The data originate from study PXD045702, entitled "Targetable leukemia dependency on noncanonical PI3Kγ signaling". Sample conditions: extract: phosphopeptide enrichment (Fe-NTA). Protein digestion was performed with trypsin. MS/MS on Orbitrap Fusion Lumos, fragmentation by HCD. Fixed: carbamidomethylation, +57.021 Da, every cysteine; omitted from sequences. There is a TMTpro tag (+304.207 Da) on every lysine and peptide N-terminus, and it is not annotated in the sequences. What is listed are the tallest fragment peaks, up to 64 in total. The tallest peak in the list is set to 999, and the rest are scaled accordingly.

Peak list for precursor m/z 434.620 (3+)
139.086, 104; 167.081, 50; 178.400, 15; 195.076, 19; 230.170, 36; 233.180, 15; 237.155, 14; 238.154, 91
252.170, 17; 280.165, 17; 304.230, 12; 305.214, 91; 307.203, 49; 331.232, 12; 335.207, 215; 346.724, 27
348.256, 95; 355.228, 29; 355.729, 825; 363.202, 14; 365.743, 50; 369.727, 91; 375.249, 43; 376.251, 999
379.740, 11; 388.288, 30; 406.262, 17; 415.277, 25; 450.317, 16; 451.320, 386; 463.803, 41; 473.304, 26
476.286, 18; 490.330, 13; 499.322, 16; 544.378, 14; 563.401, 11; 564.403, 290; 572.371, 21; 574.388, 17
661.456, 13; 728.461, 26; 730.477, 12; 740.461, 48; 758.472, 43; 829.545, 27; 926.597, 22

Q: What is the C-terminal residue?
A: Residue: lysine (K).

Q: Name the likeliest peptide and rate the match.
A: APVS[-18.0106]PLK
Confidence in the match: 90%
Could also be: none close

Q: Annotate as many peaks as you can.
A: S[-18.0106]P-CO internal (139.086), S[-18.0106]P internal (167.081), S[-18.0106]PL internal (280.165), whole tag (305.214), y3^2 (331.232), a1 (348.256), PVS[-18.0106]P internal (363.202), y4^2 (365.743), b1 (376.251), y5^2 (415.277), y1 (451.320), y6^2 (463.803), b2 (473.304), PVS[-18.0106]PL internal (476.286), a3 (544.378), y2 (564.403), b3 (572.371), y3 (661.456), y4 (730.477), y5 (829.545), y6 (926.597)

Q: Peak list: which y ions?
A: y1, y2, y3, y4, y5 and y6.

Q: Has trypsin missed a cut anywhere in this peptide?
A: No missed sites.

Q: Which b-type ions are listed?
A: b1, b2 and b3.